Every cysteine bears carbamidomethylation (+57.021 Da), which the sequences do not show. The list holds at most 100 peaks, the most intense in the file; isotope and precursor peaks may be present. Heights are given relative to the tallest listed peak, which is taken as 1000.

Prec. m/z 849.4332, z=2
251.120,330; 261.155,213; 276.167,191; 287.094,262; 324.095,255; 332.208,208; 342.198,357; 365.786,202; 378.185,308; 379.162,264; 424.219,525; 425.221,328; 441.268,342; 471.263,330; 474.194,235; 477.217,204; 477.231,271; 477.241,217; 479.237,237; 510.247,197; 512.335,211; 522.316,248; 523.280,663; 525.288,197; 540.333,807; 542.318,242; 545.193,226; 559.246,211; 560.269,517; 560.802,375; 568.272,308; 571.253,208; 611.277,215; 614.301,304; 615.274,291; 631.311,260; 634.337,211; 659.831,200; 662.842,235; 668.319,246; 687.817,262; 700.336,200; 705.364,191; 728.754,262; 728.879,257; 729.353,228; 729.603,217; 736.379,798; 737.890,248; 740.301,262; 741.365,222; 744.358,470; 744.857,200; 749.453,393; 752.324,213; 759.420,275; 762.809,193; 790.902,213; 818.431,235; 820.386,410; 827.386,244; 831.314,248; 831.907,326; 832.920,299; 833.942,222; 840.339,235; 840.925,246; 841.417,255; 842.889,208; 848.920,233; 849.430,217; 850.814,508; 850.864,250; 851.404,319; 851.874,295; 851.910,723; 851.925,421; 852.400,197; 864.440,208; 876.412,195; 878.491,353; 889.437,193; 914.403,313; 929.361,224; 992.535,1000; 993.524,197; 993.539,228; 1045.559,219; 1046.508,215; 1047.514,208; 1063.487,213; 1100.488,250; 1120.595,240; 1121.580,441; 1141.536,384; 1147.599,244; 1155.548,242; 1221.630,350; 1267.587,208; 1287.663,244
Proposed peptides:
  DIFTTQNELLVYNK, almost certain
PTMs: none
Monoisotopic mass: 1696.8672 Da
Precursor error: -9.0 ppm
Intensity explained: 20%
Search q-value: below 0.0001
Observed mass: 1696.852 Da
Assigned peaks: 261.155 = y2, 424.219 = y3, 477.231 = b4, 523.280 = y4, 560.269 = b5-H2O, 560.802 = y9²⁺, 749.453 = y6, 820.386 = b7, 840.925 = p-NH3²⁺, 878.491 = y7, 992.535 = y8, 993.539 = y8 isotope, 1120.595 = y9, 1221.630 = y10

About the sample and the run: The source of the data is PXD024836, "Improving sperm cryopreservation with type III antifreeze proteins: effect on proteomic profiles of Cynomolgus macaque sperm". Sample details: organism: Macaca fascicularis; material: sperm. Protease for the digest: trypsin. The instrument used was timsTOF Pro.